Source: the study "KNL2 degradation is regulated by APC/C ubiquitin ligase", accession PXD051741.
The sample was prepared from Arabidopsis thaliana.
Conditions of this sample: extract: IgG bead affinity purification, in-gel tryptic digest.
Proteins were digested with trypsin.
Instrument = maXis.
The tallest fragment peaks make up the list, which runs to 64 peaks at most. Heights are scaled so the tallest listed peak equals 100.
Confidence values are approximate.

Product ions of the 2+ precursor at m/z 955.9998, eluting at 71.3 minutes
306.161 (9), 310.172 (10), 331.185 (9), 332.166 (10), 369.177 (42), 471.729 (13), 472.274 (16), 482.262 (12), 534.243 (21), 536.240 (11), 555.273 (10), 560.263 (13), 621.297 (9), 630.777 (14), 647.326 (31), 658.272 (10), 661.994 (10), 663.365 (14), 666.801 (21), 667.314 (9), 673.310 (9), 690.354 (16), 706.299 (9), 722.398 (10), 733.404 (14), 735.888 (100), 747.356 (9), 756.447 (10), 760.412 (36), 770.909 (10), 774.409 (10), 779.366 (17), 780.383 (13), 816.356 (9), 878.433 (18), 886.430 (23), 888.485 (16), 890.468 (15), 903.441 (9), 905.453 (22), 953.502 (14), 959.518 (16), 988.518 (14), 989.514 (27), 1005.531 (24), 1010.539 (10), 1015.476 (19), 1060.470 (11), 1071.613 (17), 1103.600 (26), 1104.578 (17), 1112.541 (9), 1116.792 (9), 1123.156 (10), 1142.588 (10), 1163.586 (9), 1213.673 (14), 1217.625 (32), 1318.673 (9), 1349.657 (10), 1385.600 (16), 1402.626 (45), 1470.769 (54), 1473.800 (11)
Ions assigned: 1104.58 y10; 332.17 b3; 1005.53 b9; 988.52 b9-NH3; 1217.63 b11-H2O; 1349.66 b12-NH3
Interpretation: M(ox)IAFNTLVVTEMVADIK 60%; else none of these 40%